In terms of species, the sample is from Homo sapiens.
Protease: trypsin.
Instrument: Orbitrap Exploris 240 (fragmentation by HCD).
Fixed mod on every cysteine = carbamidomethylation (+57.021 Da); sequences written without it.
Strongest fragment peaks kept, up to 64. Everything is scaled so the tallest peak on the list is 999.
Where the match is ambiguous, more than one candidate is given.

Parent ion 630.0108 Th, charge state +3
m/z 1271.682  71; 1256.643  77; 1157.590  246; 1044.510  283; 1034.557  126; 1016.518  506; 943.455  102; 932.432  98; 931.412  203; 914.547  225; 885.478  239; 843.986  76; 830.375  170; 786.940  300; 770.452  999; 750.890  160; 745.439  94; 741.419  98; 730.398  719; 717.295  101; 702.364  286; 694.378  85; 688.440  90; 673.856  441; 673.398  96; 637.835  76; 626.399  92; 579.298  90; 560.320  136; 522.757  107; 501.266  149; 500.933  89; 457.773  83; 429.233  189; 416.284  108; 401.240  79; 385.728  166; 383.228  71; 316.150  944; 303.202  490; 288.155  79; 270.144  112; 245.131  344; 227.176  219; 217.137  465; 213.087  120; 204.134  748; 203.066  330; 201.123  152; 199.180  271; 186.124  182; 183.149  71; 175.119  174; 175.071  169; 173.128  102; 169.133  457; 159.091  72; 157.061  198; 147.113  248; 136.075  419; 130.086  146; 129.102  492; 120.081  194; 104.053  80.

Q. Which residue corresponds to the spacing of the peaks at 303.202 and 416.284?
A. A residue mass of 113.084, that of leucine or isoleucine (L/I), matches the observed gap of 113.082.

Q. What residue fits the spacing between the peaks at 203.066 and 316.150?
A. gap=113.084; residue=leucine or isoleucine (L/I); residue mass=113.084

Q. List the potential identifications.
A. SDLLLSGRDWN[+0.9840]TLIVGK
Conf.: 0.95
Close rivals: none close

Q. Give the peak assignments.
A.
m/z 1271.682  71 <?>; 1256.643  77 <?>; 1157.590  246 <?>; 1044.510  283 <?>; 1034.557  126 <?>; 1016.518  506 <?>; 943.455  102 <?>; 932.432  98 <?>; 931.412  203 <?>; 914.547  225 <?>; 885.478  239 <?>; 843.986  76 <?>; 830.375  170 <?>; 786.940  300 <y14++>; 770.452  999 <?>; 750.890  160 <?>; 745.439  94 <y7+>; 741.419  98 <?>; 730.398  719 <y13++>; 717.295  101 <?>; 702.364  286 <?>; 694.378  85 <?>; 688.440  90 <?>; 673.856  441 <y12++>; 673.398  96 <?>; 637.835  76 <?>; 626.399  92 <?>; 579.298  90 <?>; 560.320  136 <?>; 522.757  107 <?>; 501.266  149 <?>; 500.933  89 <?>; 457.773  83 <?>; 429.233  189 <b4+>; 416.284  108 <y4+>; 401.240  79 <a4+>; 385.728  166 <?>; 383.228  71 <?>; 316.150  944 <b3+>; 303.202  490 <y3+>; 288.155  79 <a3+>; 270.144  112 <?>; 245.131  344 <?>; 227.176  219 <?>; 217.137  465 <?>; 213.087  120 <?>; 204.134  748 <y2+>; 203.066  330 <b2+>; 201.123  152 <?>; 199.180  271 <?>; 186.124  182 <y2-H2O+>; 183.149  71 <?>; 175.119  174 <?>; 175.071  169 <a2+>; 173.128  102 <?>; 169.133  457 <?>; 159.091  72 <immonium W>; 157.061  198 <?>; 147.113  248 <y1+>; 136.075  419 <?>; 130.086  146 <y1-NH3+>; 129.102  492 <y1-H2O+>; 120.081  194 <?>; 104.053  80 <?>.